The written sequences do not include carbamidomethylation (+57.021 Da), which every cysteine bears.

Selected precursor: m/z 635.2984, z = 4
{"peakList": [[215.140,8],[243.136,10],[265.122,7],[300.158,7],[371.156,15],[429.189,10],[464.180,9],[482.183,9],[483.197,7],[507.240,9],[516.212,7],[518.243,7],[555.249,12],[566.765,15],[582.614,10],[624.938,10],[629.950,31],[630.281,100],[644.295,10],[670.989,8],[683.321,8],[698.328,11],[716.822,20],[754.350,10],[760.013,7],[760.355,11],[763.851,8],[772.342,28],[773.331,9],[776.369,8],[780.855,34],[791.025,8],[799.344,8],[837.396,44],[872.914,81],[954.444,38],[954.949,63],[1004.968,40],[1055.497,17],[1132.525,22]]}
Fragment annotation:
mz,ion
215.14,a2
243.14,b2
300.16,b3
429.19,int QYH
507.24,y5
518.24,y9(2+)
566.77,y10(2+)
644.30,y6
716.82,y12(2+)
772.34,y13-NH3(2+)
780.86,y13(2+)
837.40,y14(2+)
872.91,y15(2+)
954.44,y16(2+)
954.95,y16(2+) M+1
1004.97,y17(2+)
1055.50,y18(2+)
1132.53,y10
Proposed sequence: IEGETTYAIQYHPEVYHSTDGK
Estimated confidence: 0.99
Modified residues: none
Calculated mass: 2537.1710 Da
Precursor error: -2.6 ppm
Bond coverage: 13 of 21
Source protein: GMP synthase [glutamine-hydrolyzing] (guaA, A0A1G5E7M4)
Residues: 156-177
Measured neutral mass: 2537.164 Da

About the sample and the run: The analysed material came from Flavobacterium sp. F52. Conditions of this sample: strain: DSM2064 (UW101); material: whole cells; medium: minimal A medium with xyloglucan. The protein sample was treated with trypsin for digestion. Acquired on Orbitrap Fusion.